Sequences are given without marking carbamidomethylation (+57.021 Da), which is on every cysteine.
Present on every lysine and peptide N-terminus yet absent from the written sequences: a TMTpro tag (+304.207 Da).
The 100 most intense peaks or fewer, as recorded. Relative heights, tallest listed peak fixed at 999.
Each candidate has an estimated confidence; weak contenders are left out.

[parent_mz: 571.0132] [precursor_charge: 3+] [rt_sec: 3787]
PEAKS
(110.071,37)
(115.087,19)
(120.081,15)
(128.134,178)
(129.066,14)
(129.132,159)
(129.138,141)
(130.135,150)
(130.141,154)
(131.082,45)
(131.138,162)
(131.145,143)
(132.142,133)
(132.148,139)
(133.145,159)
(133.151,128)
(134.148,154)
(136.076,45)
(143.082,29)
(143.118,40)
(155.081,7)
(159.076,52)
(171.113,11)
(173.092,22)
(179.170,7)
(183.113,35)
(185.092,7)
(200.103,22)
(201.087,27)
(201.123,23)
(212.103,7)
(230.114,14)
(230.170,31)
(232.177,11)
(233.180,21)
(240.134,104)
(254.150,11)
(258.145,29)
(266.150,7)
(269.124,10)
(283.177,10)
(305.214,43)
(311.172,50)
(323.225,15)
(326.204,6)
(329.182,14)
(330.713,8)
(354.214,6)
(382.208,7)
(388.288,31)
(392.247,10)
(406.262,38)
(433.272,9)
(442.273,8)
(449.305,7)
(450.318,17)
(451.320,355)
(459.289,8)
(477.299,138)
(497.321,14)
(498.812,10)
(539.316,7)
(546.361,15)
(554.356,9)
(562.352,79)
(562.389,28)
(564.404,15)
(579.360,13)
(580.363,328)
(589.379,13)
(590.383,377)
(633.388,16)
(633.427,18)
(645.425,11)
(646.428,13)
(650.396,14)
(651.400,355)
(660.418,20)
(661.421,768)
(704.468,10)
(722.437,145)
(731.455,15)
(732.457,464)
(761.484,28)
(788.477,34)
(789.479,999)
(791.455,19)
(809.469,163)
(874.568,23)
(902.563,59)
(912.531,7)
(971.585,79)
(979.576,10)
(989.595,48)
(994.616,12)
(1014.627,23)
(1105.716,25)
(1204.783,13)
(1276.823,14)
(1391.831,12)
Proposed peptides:
- TALAAGLSAAEK: 99%
Calculated mass: 1710.0173 Da
Error: +0.3 ppm
Intensity explained: 91%
Backbone bonds with an ion: 11 of 11
Residues whose order the peaks leave open: none
Fragment annotation: 789.479 -> b6, 661.421 -> b4, 732.457 -> b5, 590.383 -> b3, 651.400 -> y3, 451.320 -> y1, 580.363 -> y2, 128.134 -> tag reporter, 809.469 -> y5, 131.138 -> tag reporter, 133.145 -> tag reporter, 129.132 -> tag reporter, 134.148 -> tag reporter, 130.141 -> tag reporter, 130.135 -> tag reporter, 722.437 -> y4, 131.145 -> tag reporter, 129.138 -> tag reporter, 132.148 -> tag reporter, 477.299 -> b2, 132.142 -> tag reporter, 133.151 -> tag reporter, 240.134 -> internal GLS-H2O, 562.352 -> y2-H2O, 971.585 -> b8-H2O, 902.563 -> b7, 159.076 -> internal SA, 989.595 -> b8, 131.082 -> internal SA-CO, 305.214 -> tag ion, 143.118 -> internal GL-CO, 406.262 -> b1, 183.113 -> internal LS-H2O, 143.082 -> internal AA, 258.145 -> internal GLS, 761.484 -> a6, 562.389 -> a3, 201.087 -> internal AE, 201.123 -> internal LS, 874.568 -> a7, 200.103 -> internal AAG, 173.092 -> internal AE-CO, 115.087 -> internal AA-CO, 791.455 -> y5-H2O, 633.427 -> a4, 633.388 -> y3-H2O, 129.066 -> internal AG, 230.114 -> internal SAA, 329.182 -> internal AGLS, 171.113 -> internal GL, 979.576 -> y7, 459.289 -> b2-H2O, 449.305 -> a2, 212.103 -> internal SAA-H2O, 326.204 -> y3 2+

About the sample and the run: Organism: Rattus norvegicus. Sample conditions: material: hippocampus; time: aged (70 weeks old at start); tmt mix: ethanol gavage and water gavage rats; fraction: 9. Cleavage enzyme: trypsin. The mass spectrometer used for acquisition was Q Exactive HF.